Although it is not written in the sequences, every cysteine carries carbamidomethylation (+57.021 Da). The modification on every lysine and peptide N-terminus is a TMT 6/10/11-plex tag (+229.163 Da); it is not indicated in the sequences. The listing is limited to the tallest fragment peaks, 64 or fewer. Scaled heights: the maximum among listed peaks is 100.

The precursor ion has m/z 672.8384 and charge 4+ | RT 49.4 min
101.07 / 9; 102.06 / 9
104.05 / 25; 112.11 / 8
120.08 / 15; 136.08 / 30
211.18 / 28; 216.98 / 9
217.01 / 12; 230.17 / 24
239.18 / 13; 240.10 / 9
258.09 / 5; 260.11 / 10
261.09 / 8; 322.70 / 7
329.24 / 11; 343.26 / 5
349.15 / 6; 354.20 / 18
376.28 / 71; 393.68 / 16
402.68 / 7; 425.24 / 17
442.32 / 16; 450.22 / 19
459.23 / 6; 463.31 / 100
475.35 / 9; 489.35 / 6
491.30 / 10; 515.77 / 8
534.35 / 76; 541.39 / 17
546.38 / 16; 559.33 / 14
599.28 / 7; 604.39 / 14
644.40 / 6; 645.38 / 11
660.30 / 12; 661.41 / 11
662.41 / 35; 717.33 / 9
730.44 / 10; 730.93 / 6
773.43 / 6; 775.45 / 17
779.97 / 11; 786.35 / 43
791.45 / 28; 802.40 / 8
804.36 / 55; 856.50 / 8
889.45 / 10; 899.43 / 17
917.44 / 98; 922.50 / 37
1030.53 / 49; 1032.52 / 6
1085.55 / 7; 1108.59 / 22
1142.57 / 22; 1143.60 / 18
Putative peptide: DEGEGSLLLGSMQGYMEQASK
Estimated probability: 99%
Not ruled out: none
Theoretical neutral mass: 2687.3188 Da
Precursor error: +2.1 ppm
Bonds covered: 13 of 20
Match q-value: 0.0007
Species: Rattus norvegicus
Neutral mass: 2687.324 Da
Termini: one end was not made by the enzyme
Ions assigned:
y2: 463.31
b7: 917.44
y3: 534.35
y1: 376.28
b6: 804.36
b8: 1030.53
b6-H2O: 786.35
y6: 922.50
y4: 662.41
imm Y: 136.08
y5: 791.45
imm M: 104.05
tag ion: 230.17
y8: 1142.57
b7-H2O: 899.43
b4: 660.30
y4-NH3: 645.38
int MQ: 260.11
a7: 889.45
imm Q: 101.07
b5: 717.33
imm E: 102.06
int ME: 261.09
y7: 1085.55
y4-H2O++: 322.70
int QGY: 349.15
y4-H2O: 644.40

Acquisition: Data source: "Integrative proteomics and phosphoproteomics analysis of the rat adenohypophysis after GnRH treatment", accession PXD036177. Sample origin: Rattus norvegicus. Digestion: trypsin. The measurements used Q Exactive HF as the mass spectrometer and HCD for fragmentation.